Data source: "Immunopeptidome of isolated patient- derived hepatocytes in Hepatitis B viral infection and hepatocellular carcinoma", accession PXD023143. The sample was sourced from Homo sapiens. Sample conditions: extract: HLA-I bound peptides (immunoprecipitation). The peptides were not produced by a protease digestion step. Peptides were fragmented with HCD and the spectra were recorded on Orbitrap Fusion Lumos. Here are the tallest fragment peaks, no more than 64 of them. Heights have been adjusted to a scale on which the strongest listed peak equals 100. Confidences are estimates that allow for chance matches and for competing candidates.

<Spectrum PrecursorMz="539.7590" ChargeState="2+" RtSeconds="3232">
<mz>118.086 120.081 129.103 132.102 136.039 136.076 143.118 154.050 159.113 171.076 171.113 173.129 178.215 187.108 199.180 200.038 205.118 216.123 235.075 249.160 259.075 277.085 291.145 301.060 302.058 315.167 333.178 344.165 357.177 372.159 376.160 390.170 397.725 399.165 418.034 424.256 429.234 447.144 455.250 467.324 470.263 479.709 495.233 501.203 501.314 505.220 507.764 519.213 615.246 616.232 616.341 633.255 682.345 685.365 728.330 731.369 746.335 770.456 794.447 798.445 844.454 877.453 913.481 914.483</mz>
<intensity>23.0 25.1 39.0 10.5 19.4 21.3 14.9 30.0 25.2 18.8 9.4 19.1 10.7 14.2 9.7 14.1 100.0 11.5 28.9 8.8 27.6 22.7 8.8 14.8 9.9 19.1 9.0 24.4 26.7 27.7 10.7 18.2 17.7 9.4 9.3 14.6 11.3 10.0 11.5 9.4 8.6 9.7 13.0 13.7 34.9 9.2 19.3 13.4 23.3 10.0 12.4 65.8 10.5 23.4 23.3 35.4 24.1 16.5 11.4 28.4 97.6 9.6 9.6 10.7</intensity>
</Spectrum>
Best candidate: EM(+15.99)IENIQSV (almost certain)
Chemical formula: C44H75N11O18S | Monoisotopic mass: 1077.5012 Da | Precursor error: +2.1 ppm | Explained intensity: 38% | Bonds covered: 7 of 8 | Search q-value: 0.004
Matched peaks: 205.118 y2, 633.255 b5, 372.159 b3-H2O, 259.075 b2-H2O, 357.177 int. IEN, 746.335 b6, 615.246 b5-H2O, 728.330 b6-H2O, 118.086 y1, 277.085 b2, 315.167 y3-H2O, 390.170 b3, 187.108 y2-H2O, 501.203 b4-H2O, 519.213 b4, 429.234 y4-NH3, 682.345 b6-CH4SO, 616.232 b5-NH3, 333.178 y3, 470.263 int. IENI
Further peaks fit a co-eluting peptide: SM(+15.99)LDDLRNV, 2+, precursor 539.76. Ions: 235.075 b2, 501.314 y4, 616.341 y5, 731.369 y6, 844.454 y7